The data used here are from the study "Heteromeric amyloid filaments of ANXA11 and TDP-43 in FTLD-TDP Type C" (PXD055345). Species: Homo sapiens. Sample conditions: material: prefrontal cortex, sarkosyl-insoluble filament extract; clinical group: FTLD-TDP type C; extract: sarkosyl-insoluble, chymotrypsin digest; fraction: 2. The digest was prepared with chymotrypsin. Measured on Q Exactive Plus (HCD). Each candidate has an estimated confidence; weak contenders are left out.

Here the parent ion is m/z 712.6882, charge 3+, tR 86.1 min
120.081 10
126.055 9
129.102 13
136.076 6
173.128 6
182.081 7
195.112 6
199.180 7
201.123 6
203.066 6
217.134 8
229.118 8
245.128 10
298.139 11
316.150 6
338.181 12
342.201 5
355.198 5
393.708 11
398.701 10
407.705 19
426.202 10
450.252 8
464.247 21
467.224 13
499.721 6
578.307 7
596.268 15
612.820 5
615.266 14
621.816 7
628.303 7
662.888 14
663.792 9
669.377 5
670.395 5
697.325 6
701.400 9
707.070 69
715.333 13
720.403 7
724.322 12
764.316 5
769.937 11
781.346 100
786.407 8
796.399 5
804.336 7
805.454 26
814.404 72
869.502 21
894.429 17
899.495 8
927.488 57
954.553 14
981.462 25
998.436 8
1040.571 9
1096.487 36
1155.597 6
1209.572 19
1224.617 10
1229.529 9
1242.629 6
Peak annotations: 781.346 is y(6); 814.404 is b(8); 927.488 is b(9); 1096.487 is y(9); 981.462 is y(8); 464.247 is b(9)^2; 1209.572 is y(10); 407.705 is b(8)^2; 894.429 is y(7); 596.268 is y(4); 715.333 is b(7); 467.224 is y(3); 338.181 is y(2); 724.322 is y(5); 298.139 is internal IDS-H2O; 1224.617 is b(12)-H2O; 398.701 is b(8)-H2O^2; 1040.571 is b(10); 786.407 is a(8); 899.495 is a(9); 229.118 is internal ID; 628.303 is b(6); 621.816 is b(12)^2; 578.307 is b(11)^2; 182.081 is y(1); 173.128 is internal SL-CO; 1155.597 is b(11); 1242.629 is b(12); 203.066 is internal DS; 201.123 is internal SL; 316.150 is internal IDS; 697.325 is b(7)-H2O; 136.076 is imm(Y); 342.201 is internal IID; 764.316 is y(6)-NH3; 796.399 is b(8)-H2O
Likeliest peptide: TGRTPDSVIIDSLGQEERY - 99%
Elemental formula: C90H146N26O34
Error: -3.1 ppm
Intensity explained: 64%
Backbone bonds with an ion: 13 of 18
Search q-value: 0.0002
Organism: Homo sapiens